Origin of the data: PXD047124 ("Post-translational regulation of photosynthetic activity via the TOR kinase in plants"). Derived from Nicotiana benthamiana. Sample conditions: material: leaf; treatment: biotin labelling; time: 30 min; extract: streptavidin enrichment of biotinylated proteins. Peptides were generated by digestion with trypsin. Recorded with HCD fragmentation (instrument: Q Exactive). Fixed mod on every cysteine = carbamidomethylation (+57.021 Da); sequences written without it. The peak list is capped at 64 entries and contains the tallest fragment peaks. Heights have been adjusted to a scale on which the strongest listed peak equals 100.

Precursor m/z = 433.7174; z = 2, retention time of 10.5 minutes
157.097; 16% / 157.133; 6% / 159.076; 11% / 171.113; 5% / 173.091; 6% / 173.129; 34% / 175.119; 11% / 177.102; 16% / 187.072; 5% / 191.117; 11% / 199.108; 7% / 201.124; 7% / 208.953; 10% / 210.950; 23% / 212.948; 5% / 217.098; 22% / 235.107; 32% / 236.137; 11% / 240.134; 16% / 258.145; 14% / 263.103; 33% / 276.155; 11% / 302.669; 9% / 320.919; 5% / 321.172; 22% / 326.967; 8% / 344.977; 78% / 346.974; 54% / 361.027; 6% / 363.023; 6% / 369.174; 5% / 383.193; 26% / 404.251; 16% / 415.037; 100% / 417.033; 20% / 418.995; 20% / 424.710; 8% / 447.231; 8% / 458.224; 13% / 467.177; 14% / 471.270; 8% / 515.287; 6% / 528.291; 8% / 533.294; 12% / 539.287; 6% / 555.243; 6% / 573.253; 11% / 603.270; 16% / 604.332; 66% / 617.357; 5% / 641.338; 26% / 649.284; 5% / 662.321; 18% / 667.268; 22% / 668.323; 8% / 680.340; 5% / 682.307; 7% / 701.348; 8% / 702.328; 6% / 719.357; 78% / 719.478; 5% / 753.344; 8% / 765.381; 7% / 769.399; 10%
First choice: FDAEKEK
Posterior probability: 99%
Calculated monoisotopic mass: 865.4181 Da; Precursor mass error: +2.4 ppm; Matched intensity: 29%; Neutral mass: 865.420 Da; Order not fixed by the main ion series: E6-K7
Peak annotations: 235.107 -> a2, 258.145 -> y2-H2O, 263.103 -> b2, 276.155 -> y2, 302.669 -> y5²⁺, 404.251 -> y3, 424.710 -> precursor-H2O²⁺, 458.224 -> int. AEKE, 515.287 -> y4-H2O, 533.294 -> y4, 604.332 -> y5, 701.348 -> y6-H2O, 702.328 -> y6-NH3, 719.357 -> y6